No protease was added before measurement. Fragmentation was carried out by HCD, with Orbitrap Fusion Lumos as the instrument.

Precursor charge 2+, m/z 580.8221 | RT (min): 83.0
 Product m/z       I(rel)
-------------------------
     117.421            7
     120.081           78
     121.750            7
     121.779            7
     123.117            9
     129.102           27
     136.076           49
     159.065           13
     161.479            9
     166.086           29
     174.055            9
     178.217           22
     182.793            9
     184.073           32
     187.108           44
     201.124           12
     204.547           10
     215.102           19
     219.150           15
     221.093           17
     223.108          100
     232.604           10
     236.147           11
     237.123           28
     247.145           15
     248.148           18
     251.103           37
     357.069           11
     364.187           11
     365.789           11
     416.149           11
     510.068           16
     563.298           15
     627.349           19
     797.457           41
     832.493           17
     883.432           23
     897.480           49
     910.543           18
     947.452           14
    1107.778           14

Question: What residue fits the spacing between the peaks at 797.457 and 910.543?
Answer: The gap is 113.086, which matches leucine or isoleucine (L/I), residue mass 113.084.

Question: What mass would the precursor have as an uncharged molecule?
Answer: Applying (m/z − 1.00728) × 2 yields 1159.630 Da.

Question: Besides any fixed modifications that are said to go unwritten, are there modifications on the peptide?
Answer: No, none.

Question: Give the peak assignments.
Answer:
imm F: 120.081
imm Y: 136.076
y1: 166.086
a2: 223.108
b2: 251.103
b3: 364.187
y5: 627.349
y7: 797.457
b8: 832.493
y8: 910.543

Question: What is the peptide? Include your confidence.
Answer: SYIGLKGLYF [secure, 99%]

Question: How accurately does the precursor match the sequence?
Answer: Calculation gives m/z 580.8211, hence an error of +1.6 ppm.